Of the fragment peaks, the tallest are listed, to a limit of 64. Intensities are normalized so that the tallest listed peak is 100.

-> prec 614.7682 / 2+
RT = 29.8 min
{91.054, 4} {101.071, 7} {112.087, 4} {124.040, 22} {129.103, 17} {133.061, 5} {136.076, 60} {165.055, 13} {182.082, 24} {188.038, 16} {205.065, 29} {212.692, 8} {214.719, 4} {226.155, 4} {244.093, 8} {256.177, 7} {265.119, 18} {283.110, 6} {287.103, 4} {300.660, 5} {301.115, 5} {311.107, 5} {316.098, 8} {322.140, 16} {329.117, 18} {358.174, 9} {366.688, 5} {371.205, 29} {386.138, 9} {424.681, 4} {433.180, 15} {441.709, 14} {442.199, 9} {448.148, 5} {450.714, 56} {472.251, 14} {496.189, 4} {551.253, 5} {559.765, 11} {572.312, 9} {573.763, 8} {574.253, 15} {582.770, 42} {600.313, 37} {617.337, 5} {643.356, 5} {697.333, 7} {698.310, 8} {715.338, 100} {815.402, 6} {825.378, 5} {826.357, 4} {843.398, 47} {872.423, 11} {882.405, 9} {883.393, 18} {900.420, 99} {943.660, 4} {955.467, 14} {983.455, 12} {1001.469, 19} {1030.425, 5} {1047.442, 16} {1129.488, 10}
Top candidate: RVDTQDQGM(ox)Y (99%)
Mods: oxidation on M9
Chemical formula: C49H77N15O20S
Calculated mass: 1227.5190 Da
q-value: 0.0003
Source protein: Brefeldin A-inhibited guanine nucleotide-exchange protein 1 (ARFGEF1, Q9Y6D6)
Measured neutral mass: 1227.522 Da
Order not shown by the fragments: R1-V2
Explained peaks: 182.082 is y1 +Y, 329.117 is y2 +M(ox), 386.138 is y3 +G, 256.177 is b2 +RV, 371.205 is b3 +D, 472.251 is b4 +T, 600.313 is b5 +Q, 300.660 is b5^2+, 715.338 is b6 +D, 358.174 is b6^2+, 843.398 is b7 +Q, 900.420 is b8 +G, 450.714 is b8^2+, 265.119 is y2-CH4SO, 311.107 is y2-H2O, 322.140 is y3-CH4SO, 496.189 is y4-H2O, 697.333 is b6-H2O, 698.310 is b6-NH3, 882.405 is b8-H2O, 883.393 is b8-NH3, 441.709 is b8-H2O^2+, 442.199 is b8-NH3^2+, 983.455 is b9-CH4SO, 1030.425 is b9-NH3, 815.402 is a7, 872.423 is a8, 582.770 is p-CH4SO^2+, 205.065 is internal-GM(ox), 244.093 is internal-QD, 301.115 is internal-DQG, 448.148 is internal-DQGM(ox), 101.071 is imm Q, 112.087 is imm R-NH3, 136.076 is imm Y

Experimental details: The sample is from Homo sapiens. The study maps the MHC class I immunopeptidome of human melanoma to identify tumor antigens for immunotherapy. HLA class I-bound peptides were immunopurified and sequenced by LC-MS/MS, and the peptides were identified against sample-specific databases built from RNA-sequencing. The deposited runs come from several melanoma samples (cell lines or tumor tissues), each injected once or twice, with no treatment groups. Sample conditions: extract: MHC class I immunoprecipitated peptides. The peptides under study were measured in the absence of a protease digestion step. Data were collected on orbitrap.